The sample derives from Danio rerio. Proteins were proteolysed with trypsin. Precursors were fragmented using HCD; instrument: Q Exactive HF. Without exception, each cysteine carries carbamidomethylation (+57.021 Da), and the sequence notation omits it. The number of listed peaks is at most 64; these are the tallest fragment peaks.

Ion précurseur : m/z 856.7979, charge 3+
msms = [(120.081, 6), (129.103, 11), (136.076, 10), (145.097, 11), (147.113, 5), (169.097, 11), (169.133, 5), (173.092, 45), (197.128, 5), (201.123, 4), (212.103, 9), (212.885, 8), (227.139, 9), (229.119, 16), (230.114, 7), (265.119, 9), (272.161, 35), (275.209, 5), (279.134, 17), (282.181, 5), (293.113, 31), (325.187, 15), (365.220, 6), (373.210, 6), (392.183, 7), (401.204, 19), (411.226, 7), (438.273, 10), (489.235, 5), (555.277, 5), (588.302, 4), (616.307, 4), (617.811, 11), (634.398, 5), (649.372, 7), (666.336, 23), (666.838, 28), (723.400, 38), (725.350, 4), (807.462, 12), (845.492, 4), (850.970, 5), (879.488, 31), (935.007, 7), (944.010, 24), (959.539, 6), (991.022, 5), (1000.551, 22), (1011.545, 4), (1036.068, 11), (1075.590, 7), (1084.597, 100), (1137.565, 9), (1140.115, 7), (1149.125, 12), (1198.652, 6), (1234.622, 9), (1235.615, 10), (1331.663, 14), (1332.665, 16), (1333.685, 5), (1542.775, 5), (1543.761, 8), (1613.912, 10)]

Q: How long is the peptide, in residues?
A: Length: 25 residues.

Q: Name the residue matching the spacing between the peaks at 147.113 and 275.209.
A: For a gap of 128.096, the match is lysine (K), with residue mass 128.095.

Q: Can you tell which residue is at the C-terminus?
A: Lysine, i.e. K.

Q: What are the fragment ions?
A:
* 1084.597 = y21(2+)
* 173.092 = b2
* 272.161 = b3
* 879.488 = y17(2+)
* 944.010 = y18(2+)
* 1000.551 = y19(2+)
* 401.204 = b4
* 229.119 = internal VE
* 807.462 = y15(2+)
* 1149.125 = y22(2+)
* 145.097 = a2
* 1036.068 = y20(2+)
* 129.103 = y1-H2O
* 169.097 = internal PA
* 1613.912 = y15
* 212.103 = internal TAG-H2O
* 411.226 = internal EPAL
* 1140.115 = y22-H2O(2+)
* 935.007 = y18-H2O(2+)
* 1075.590 = y21-H2O(2+)
* 230.114 = internal TAG
* 959.539 = y8
* 373.210 = a4
* 1198.652 = y23(2+)
* 555.277 = internal PALEGS
* 282.181 = internal PAL
* 147.113 = y1
* 850.970 = y16(2+)
* 275.209 = y2
* 201.123 = internal SL

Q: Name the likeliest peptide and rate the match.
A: {"TAVEPALEGSPTAGSLKDVVEELKK": 0.99}